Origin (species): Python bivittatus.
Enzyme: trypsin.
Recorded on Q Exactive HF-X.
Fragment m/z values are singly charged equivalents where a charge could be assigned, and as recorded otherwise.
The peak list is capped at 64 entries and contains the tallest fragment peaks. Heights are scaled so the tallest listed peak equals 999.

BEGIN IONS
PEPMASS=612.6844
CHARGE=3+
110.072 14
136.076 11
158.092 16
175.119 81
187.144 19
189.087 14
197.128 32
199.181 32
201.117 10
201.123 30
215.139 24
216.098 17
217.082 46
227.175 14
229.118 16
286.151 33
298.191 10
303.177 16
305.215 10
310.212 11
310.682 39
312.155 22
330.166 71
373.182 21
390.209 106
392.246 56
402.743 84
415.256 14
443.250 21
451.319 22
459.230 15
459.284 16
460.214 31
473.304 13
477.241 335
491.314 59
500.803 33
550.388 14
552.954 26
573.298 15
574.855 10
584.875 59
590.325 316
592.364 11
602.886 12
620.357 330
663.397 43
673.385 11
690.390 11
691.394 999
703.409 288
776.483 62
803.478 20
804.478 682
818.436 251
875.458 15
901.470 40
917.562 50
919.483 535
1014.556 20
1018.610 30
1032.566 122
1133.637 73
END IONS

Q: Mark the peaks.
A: 175.12 is y1, 303.18 is y2, 390.21 is y3, 477.24 is y4, 590.33 is y5, 703.41 is y6, 818.44 is y7, 919.48 is y8, 1032.57 is y9, 392.25 is b1, 491.31 is b2, 620.36 is b3, 691.39 is b4, 804.48 is b5, 917.56 is b6, 1018.61 is b7, 1133.64 is b8, 158.09 is y1-NH3, 286.15 is y2-NH3, 373.18 is y3-NH3, 459.23 is y4-H2O, 460.21 is y4-NH3, 573.30 is y5-NH3, 901.47 is y8-H2O, 1014.56 is y9-H2O, 473.30 is b2-H2O, 673.39 is b4-H2O, 592.36 is a3, 663.40 is a4, 776.48 is a5, 187.14 is int. IT-CO, 189.09 is int. TD-CO, 197.13 is int. IT-H2O, 199.18 is int. LI-CO, 201.12 is int. IS, 215.14 is int. IT, 216.10 is int. SQ, 217.08 is int. TD, 227.18 is int. LI, 229.12 is int. VE, 312.16 is int. ITD-H2O, 330.17 is int. ITD, 443.25 is int. LITD, 305.22 is whole tag

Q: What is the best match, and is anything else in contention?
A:
1. [+304.2071]-SVEALITDLISSQR	secure, 99%

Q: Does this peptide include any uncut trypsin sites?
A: None present.

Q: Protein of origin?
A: E3 ubiquitin-protein ligase XIAP (XIAP, A0A9F5IUR5), residues 397 to 410.

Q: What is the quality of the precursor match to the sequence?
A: The theoretical value, m/z 612.6848, yields a relative error of -0.6 ppm.

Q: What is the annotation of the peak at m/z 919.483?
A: That's y8 at m/z 919.483, in other words the last 8 residues (TDLISSQR), charge 1+.